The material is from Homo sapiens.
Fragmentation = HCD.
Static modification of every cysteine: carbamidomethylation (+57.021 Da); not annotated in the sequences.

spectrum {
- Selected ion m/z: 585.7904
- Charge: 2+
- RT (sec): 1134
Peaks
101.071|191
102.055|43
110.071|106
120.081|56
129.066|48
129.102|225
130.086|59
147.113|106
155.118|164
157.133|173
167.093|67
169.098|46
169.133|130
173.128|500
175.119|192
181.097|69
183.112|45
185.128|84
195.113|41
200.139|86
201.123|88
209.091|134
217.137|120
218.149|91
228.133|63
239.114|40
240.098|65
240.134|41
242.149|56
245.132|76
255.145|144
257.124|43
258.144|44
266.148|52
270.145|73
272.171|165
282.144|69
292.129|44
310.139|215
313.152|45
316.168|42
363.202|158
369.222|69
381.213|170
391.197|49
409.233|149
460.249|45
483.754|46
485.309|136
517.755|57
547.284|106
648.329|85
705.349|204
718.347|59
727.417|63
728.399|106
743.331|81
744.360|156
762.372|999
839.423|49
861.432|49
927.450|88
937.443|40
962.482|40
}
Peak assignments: 175.12 -> y(1), 272.17 -> y(2), 460.25 -> y(4), 547.28 -> y(5), 648.33 -> y(6), 705.35 -> y(7), 762.37 -> y(8), 861.43 -> y(9), 962.48 -> y(10), 209.09 -> b(2), 310.14 -> b(3), 255.15 -> y(2)-NH3, 744.36 -> y(8)-H2O, 292.13 -> b(3)-H2O, 391.20 -> b(4)-H2O, 181.10 -> a(2), 282.14 -> a(3), 240.13 -> internal TVG-H2O, 258.14 -> internal TVG, 101.07 -> imm(Q)
Best hit: (pyro)-QPTVGGTSSTPR, 0.99
Chemical formula: C48H79N15O19
Calculated mass: 1169.5677 Da
Bonds covered: 9 of 11
Protein: AT-rich interactive domain-containing protein 2 (ARID2, Q68CP9)
Protein positions: 1717-1728